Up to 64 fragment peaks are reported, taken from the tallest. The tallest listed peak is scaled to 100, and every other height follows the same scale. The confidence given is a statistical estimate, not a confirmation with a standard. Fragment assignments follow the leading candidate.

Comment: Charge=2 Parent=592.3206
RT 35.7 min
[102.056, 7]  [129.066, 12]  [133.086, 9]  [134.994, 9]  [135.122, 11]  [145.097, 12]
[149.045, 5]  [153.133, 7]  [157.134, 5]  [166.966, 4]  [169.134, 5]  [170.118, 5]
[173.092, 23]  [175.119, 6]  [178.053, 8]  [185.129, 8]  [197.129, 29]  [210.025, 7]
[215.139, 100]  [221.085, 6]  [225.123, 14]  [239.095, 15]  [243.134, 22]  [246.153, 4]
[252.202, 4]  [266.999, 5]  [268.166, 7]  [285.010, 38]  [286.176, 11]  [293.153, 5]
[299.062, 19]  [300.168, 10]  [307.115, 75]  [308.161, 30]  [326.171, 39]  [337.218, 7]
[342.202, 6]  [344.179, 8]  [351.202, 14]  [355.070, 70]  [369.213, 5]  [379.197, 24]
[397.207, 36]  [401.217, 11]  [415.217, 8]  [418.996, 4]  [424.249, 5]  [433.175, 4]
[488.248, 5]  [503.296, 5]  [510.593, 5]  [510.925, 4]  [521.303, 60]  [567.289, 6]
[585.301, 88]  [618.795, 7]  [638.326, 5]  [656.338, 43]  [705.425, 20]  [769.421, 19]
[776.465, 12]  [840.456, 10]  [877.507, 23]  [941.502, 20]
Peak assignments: 153.13 is y1 +K[+6.0201]; 300.17 is y2 +M[+15.9949]; 401.22 is y3 +T; 488.25 is y4 +S; 585.30 is y5 +P; 293.15 is y5(2+); 656.34 is y6 +A; 769.42 is y7 +L; 840.46 is y8 +A; 941.50 is y9 +T; 243.13 is b2 +EI; 344.18 is b3 +T; 415.22 is b4 +A; 135.12 is y1-18; 337.22 is y3-64; 424.25 is y4-64; 521.30 is y5-64; 567.29 is y5-18; 638.33 is y6-18; 705.43 is y7-64; 776.47 is y8-64; 877.51 is y9-64; 225.12 is b2-18; 326.17 is b3-18; 397.21 is b4-18; 102.06 is a1; 215.14 is a2; 145.10 is int. TA-28; 157.13 is int. AL-28; 173.09 is int. TA; 185.13 is int. AL; 268.17 is int. ITA-18; 286.18 is int. ITA; 369.21 is int. LAPS; 433.18 is int. PSTM[+15.9949]
Top hit: EITALAPSTM[+15.9949]K[+6.0201], confident
Modifications: oxidation on M10 and a heavy SILAC label on K11 | Elemental formula: C44[13C]6H88N12O18S | Error: +0.4 ppm | Matched intensity: 61% | Precursor neutral mass: 1182.627 Da | Residues whose order the peaks leave open: E1-I2

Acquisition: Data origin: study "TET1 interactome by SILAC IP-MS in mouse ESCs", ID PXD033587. Sample origin: Mus musculus. The sample: material: embryonic stem cells; silac mix: Tet1 FLAG IP (light) vs empty vector IP (heavy). Digestion protease: trypsin. Which instrument and fragmentation? LTQ Orbitrap Velos and HCD.